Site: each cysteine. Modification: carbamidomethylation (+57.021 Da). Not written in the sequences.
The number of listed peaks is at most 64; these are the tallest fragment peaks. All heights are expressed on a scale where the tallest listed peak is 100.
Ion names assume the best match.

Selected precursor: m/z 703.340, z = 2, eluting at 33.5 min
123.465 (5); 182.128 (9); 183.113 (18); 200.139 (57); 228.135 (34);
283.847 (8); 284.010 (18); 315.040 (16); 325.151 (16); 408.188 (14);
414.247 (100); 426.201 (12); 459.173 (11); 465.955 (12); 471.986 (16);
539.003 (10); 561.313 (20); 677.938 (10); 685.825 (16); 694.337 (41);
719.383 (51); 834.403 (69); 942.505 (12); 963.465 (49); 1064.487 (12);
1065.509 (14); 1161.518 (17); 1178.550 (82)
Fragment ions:
mz,ion
414.247,y4
561.313,y5
719.383,y7
834.403,y8
963.465,y9
1064.487,y10
1178.550,y11
228.135,b2
1161.518,y11-17
325.151,b3-17
426.201,b4-17
200.139,a2
694.337,parent-18(2+)
Sequence: QVNTEDSAFPAAR [very strong, 99%]
Chemical formula: C59H92N18O22
Matched intensity: 75%
Order not fixed by the main ion series: Q1-V2, S7-A8, P10-R13

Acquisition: The sample comes from Homo sapiens. Fragmentation used: HCD.